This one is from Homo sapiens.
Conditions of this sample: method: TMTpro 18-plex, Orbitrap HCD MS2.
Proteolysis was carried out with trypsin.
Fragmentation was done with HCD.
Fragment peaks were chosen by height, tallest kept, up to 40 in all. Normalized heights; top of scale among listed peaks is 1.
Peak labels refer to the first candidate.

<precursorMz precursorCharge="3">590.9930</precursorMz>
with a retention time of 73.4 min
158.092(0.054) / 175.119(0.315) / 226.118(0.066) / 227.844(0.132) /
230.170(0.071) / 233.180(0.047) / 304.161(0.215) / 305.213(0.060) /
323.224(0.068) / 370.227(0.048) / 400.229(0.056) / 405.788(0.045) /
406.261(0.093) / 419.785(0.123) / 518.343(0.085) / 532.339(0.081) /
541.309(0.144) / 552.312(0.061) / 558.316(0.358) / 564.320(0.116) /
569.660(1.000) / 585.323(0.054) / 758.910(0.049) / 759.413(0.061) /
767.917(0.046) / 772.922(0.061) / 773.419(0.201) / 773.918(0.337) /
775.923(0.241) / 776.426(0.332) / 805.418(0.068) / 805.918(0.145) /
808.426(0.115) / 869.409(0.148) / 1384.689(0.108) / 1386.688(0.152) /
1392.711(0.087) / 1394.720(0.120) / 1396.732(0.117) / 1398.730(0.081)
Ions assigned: 158.092 y1-17, 175.119 y1, 304.161 y2, 305.213 tag ion, 406.261 b1, 419.785 b2^2, 532.339 b4^2, 569.660 parent-64^3, 585.323 parent-17^3, 869.409 y7-64
Best hit: [TMTpro]-TK[TMTpro]PQM[Oxidation]QEER
Probability: 0.99
Elemental formula: C62[13C]14H129N17[15N]4O24S | Share of listed intensity explained: 37% | Backbone bonds with an ion: 5 of 8 | Protein match: U5 small nuclear ribonucleoprotein 200 kDa helicase (SNRNP200, O75643) | Position in protein: 59-67 | Organism: Homo sapiens | Precursor neutral mass: 1769.957 Da | Order not shown by the fragments: P3-Q4, M5-E7